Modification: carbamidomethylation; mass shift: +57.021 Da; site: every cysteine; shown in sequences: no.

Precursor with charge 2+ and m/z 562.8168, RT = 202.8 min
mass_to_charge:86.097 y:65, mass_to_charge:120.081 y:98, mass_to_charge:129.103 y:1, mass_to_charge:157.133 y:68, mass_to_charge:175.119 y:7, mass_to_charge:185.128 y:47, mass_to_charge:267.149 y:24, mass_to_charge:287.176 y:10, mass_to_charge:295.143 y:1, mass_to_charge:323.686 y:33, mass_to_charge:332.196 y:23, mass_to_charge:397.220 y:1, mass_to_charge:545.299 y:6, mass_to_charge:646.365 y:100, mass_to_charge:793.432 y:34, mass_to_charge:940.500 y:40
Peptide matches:
1) ALFFPQFVR	99%
Mods: none
Precursor mass error: +1.1 ppm
Backbone bonds with an ion: 4 of 8
Neutral mass: 1123.619 Da
Order not fixed by the main ion series: A1-L2, P5-V8
Explained peaks:
646.365	y5
120.081	immonium F
157.133	a2
86.097	immonium L/I
185.128	b2
940.500	y7
793.432	y6
323.686	y5²⁺
267.149	int(FF-CO)
332.196	b3
175.119	y1
397.220	y6²⁺
295.143	int(FF)

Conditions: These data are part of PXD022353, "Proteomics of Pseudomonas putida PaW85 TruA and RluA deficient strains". Sample species: Pseudomonas putida KT2440. Sample conditions: strain: PaW85 (KT2440 isogenic); material: whole cells; genotype: wild type; medium: M9 glucose + casamino acids; time: mid-log phase. Peptides were generated by digestion with trypsin. Instrument of acquisition: LTQ Orbitrap XL.